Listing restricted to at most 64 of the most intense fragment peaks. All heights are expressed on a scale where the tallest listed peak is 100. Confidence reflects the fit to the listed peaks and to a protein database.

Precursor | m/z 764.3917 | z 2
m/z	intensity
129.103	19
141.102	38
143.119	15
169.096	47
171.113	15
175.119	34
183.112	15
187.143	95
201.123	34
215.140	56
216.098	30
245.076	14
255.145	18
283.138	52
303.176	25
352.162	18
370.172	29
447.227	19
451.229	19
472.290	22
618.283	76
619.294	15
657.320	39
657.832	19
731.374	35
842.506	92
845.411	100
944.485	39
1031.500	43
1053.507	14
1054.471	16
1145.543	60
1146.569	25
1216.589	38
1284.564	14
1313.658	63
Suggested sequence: TLPANSVNLGEEQR, probability 99%
Modifications: none | Monoisotopic mass: 1526.7689 Da | Matched intensity: 69% | Bonds covered: 10 of 13
Explained peaks:
ion	m/z
y1	175.119
y2	303.176
y5	618.283
y6	731.374
y7	845.411
y8	944.485
y9	1031.500
y10	1145.543
y11	1216.589
y12	1313.658
y12++	657.320
b2	215.140
a2	187.143
PA-CO internal	141.102
LG-CO internal	143.119
PA internal	169.096
LG internal	171.113
PAN internal	283.138
PANS internal	370.172

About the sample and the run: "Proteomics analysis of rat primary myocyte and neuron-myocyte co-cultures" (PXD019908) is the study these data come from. Sample from Rattus norvegicus. Experimental condition: material: neonatal cardiomyocyte and sympathetic neuron co-culture cells; treatment: co-culture with sympathetic stellate neurons. The digestion used trypsin. Spectra were acquired on Q Exactive.